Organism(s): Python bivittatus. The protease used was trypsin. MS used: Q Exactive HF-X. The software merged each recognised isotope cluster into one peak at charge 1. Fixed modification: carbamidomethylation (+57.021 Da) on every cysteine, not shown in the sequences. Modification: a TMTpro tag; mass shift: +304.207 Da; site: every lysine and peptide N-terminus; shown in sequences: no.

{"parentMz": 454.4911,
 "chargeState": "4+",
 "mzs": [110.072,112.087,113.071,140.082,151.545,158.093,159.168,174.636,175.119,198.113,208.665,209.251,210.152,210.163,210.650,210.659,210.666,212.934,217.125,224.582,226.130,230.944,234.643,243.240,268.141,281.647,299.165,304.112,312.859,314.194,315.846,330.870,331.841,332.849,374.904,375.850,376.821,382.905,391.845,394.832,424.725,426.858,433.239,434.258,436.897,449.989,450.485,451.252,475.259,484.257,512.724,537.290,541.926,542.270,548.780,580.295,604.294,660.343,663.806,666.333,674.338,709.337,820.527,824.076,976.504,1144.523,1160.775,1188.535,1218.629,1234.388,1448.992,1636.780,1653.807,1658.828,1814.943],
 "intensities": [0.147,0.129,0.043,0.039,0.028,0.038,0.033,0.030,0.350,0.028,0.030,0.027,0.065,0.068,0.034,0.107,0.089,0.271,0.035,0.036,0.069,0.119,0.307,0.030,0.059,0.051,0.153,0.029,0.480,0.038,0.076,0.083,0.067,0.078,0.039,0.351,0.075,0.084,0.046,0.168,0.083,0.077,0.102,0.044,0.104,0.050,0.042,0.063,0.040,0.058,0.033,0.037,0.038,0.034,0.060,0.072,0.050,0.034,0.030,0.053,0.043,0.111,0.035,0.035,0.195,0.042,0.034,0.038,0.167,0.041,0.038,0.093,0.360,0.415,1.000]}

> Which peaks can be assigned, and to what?
| m/z | ion |
|---|---|
| 175.119 | y1 |
| 234.643 | y3^2 |
| 299.165 | y4^2 |
| 484.257 | y7^2 |
| 548.780 | y8^2 |
| 434.258 | b1 |
| 424.725 | b4^2 |
| 976.504 | b5 |
| 1218.629 | b7 |
| 674.338 | b8^2 |
| 158.093 | y1-17 |
| 314.194 | y2-17 |
| 451.252 | y3-17 |
| 226.130 | y3-17^2 |
| 580.295 | y4-17 |
| 709.337 | y5-17 |
| 604.294 | y9-18^2 |
| 449.989 | precursor-18^4 |
| 1814.943 | precursor |
| 110.072 | imm(H) |
| 112.087 | imm(R-17) |

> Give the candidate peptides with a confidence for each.
EREEQIEEHRR [very high, 99%]

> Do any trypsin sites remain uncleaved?
The enzyme failed to cut after R2 and R10, giving a count of 2.